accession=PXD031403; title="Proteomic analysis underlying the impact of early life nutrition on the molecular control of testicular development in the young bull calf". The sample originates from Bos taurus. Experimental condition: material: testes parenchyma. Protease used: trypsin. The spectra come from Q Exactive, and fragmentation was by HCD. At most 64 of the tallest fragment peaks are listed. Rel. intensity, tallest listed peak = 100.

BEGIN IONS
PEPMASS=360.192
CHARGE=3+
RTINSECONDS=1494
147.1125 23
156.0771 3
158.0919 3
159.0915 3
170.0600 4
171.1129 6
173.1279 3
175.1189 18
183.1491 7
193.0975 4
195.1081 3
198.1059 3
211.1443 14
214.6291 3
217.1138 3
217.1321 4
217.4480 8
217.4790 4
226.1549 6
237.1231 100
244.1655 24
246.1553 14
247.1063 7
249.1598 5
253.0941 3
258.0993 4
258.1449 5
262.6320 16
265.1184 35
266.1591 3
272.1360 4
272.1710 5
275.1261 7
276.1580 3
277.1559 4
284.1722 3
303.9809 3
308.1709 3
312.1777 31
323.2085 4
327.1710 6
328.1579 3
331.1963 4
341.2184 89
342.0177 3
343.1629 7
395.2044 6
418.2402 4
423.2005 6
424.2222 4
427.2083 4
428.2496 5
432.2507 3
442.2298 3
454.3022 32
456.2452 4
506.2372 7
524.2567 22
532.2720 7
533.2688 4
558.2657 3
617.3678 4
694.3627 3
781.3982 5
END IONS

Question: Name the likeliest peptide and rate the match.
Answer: {"VPTSGIPDHR": "99%"}

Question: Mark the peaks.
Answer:
312.1777: y2
524.2567: y4
175.1189: y1
262.6320: y4 2+
327.1710: y9 3+
781.3982: y7
424.2222: b5-H2O
427.2083: y3
442.2298: b5
158.0919: y1-NH3
694.3627: y6